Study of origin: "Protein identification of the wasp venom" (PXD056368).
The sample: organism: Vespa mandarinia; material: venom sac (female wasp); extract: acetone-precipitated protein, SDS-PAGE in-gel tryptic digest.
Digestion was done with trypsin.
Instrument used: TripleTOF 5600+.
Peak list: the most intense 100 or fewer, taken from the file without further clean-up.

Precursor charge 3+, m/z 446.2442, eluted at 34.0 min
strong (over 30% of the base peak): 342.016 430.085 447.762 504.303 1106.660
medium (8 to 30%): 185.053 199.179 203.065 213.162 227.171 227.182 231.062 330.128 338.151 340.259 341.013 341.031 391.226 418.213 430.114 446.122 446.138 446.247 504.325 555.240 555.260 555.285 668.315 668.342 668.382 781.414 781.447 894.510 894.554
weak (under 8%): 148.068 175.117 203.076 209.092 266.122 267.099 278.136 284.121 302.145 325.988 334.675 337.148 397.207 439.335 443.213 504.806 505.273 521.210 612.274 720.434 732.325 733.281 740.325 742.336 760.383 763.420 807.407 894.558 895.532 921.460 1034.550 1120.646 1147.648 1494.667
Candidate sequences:
#1 DDVIIILHQDR 0.50
#2 DDVILLLHQDR 0.50
Fragment matches under the best match: y1 = 175.117, a2 = 203.065, b2 = 231.062, y4 2+ = 278.136, b3 = 330.128, y5 2+ = 334.675, int III = 340.259, y6 2+ = 391.226, b4 = 443.213, y8 2+ = 504.303, y8 2+ 13C = 504.806, y4 = 555.260, y5 = 668.342, y6-H2O = 763.420, y6 = 781.414, y7 = 894.510, y9 = 1106.660